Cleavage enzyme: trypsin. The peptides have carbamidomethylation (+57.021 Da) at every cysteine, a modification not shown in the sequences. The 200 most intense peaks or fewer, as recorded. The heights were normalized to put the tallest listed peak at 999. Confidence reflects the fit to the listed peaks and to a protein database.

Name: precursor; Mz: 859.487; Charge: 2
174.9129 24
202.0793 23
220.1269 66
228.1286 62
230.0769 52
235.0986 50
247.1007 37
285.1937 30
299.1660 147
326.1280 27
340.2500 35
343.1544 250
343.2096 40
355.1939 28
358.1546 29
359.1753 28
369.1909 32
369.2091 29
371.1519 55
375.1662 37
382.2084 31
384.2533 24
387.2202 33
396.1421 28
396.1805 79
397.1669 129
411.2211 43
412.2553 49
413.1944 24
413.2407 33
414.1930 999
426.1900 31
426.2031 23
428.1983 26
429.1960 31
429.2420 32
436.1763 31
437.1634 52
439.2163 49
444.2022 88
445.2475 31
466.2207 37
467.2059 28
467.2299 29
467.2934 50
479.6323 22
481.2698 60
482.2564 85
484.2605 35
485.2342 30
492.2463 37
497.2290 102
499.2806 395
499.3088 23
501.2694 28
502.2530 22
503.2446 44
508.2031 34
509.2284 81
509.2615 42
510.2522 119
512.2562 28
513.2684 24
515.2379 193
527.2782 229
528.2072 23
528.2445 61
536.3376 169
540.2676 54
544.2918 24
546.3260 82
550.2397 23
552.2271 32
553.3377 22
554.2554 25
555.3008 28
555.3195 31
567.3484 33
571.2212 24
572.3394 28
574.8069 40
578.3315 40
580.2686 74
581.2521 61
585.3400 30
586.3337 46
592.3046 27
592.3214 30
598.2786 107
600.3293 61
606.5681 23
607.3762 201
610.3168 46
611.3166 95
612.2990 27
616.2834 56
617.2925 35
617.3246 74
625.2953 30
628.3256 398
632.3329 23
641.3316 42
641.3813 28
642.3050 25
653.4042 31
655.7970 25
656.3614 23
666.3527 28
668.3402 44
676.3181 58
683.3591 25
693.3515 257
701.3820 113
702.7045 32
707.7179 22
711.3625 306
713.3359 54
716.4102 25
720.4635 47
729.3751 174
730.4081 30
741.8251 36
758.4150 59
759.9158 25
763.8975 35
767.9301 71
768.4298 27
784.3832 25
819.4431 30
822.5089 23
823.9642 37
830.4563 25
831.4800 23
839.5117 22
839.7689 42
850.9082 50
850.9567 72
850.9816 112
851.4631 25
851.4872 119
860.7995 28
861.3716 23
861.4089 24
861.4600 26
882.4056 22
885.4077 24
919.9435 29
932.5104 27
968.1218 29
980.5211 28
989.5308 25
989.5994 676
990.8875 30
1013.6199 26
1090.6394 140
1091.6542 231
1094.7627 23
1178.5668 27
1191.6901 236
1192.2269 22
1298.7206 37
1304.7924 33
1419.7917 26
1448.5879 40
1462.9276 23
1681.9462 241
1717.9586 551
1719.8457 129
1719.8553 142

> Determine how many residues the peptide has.
The peptide is 16 residues long.

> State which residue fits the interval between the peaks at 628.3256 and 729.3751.
That is a gap of 101.0495, so it matches threonine (T) (residue mass 101.0477).

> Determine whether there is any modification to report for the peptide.
The answer is no.

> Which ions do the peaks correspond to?
536.3376 [y4]; 607.3762 [y5]; 720.4635 [y6]; 989.5994 [y9]; 1090.6394 [y10]; 1191.6901 [y11]; 1304.7924 [y12]; 1419.7917 [y13]; 823.9642 [y15++]; 299.1660 [b3]; 414.1930 [b4]; 527.2782 [b5]; 628.3256 [b6]; 729.3751 [b7]; 758.4150 [y14-H2O++]; 396.1805 [b4-H2O]; 397.1669 [b4-NH3]; 509.2615 [b5-H2O]; 510.2522 [b5-NH3]; 610.3168 [b6-H2O]; 711.3625 [b7-H2O]; 499.2806 [a5]; 600.3293 [a6]; 701.3820 [a7]; 850.9816 [prec-NH3++]; 1717.9586 [prec]; 202.0793 [int(ND-CO)]; 230.0769 [int(ND)]; 444.2022 [int(NDLT)]; 617.3246 [int(PATLAY)]; 851.4872 [prec-NH3++ M+1]

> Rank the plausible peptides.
{"AINDLTTPATLAYLLK": "99%"}

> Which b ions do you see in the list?
b3, b4, b5, b6 and b7.

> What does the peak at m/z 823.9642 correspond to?
The signal at m/z 823.9642 corresponds to y15++, namely the last 15 residues (INDLTTPATLAYLLK), charge 2+.

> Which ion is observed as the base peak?
The signal at m/z 414.1930 corresponds to b4, namely the first 4 residues (AIND), charge 1+.

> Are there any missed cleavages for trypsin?
None present.